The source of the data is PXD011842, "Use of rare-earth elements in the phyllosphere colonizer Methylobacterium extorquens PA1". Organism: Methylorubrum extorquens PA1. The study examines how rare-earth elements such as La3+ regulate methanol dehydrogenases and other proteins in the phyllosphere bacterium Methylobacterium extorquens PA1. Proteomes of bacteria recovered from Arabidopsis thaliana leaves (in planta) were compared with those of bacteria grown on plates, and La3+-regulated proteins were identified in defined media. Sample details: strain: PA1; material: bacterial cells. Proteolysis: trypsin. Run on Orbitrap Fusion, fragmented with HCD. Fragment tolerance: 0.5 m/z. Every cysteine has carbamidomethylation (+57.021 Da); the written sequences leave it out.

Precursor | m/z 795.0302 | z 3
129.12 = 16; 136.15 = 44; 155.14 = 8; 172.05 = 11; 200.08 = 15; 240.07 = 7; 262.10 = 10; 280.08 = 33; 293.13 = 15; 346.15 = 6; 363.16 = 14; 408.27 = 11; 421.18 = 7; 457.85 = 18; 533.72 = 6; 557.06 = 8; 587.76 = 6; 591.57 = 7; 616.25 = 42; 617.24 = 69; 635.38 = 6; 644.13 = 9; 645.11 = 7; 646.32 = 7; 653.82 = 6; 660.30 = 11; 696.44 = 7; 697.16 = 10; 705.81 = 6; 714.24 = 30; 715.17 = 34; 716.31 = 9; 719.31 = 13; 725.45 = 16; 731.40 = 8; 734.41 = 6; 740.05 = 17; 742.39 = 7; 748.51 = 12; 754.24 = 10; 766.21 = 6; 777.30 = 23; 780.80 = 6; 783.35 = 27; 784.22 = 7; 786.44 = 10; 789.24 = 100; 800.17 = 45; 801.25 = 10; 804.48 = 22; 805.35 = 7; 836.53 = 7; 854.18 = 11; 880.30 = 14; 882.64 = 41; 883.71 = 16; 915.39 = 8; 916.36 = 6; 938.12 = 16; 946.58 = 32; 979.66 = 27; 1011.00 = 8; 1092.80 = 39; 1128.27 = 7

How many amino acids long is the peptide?
22 residues long.

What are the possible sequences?
QAYEQGVETARENANDAQKSSS
Conf.: 0.99

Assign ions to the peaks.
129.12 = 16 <?>; 136.15 = 44 <imm Y>; 155.14 = 8 <?>; 172.05 = 11 <a2>; 200.08 = 15 <b2>; 240.07 = 7 <?>; 262.10 = 10 <y3-H2O>; 280.08 = 33 <y3>; 293.13 = 15 <?>; 346.15 = 6 <b3-NH3>; 363.16 = 14 <b3>; 408.27 = 11 <y4>; 421.18 = 7 <?>; 457.85 = 18 <?>; 533.72 = 6 <?>; 557.06 = 8 <?>; 587.76 = 6 <?>; 591.57 = 7 <?>; 616.25 = 42 <?>; 617.24 = 69 <b11^2>; 635.38 = 6 <?>; 644.13 = 9 <?>; 645.11 = 7 <?>; 646.32 = 7 <?>; 653.82 = 6 <y12^2>; 660.30 = 11 <b6-NH3>; 696.44 = 7 <?>; 697.16 = 10 <?>; 705.81 = 6 <?>; 714.24 = 30 <?>; 715.17 = 34 <?>; 716.31 = 9 <?>; 719.31 = 13 <?>; 725.45 = 16 <?>; 731.40 = 8 <?>; 734.41 = 6 <?>; 740.05 = 17 <y14^2>; 742.39 = 7 <?>; 748.51 = 12 <?>; 754.24 = 10 <?>; 766.21 = 6 <?>; 777.30 = 23 <?>; 780.80 = 6 <?>; 783.35 = 27 <?>; 784.22 = 7 <?>; 786.44 = 10 <?>; 789.24 = 100 <parent-H2O^3>; 800.17 = 45 <?>; 801.25 = 10 <?>; 804.48 = 22 <y15^2>; 805.35 = 7 <?>; 836.53 = 7 <y8>; 854.18 = 11 <y16^2>; 880.30 = 14 <?>; 882.64 = 41 <y17^2>; 883.71 = 16 <?>; 915.39 = 8 <b17-H2O^2>; 916.36 = 6 <?>; 938.12 = 16 <?>; 946.58 = 32 <y18^2>; 979.66 = 27 <b18-H2O^2>; 1011.00 = 8 <y19^2>; 1092.80 = 39 <y20^2>; 1128.27 = 7 <y21^2>

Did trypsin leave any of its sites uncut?
Missed after R11 and K19; count 2.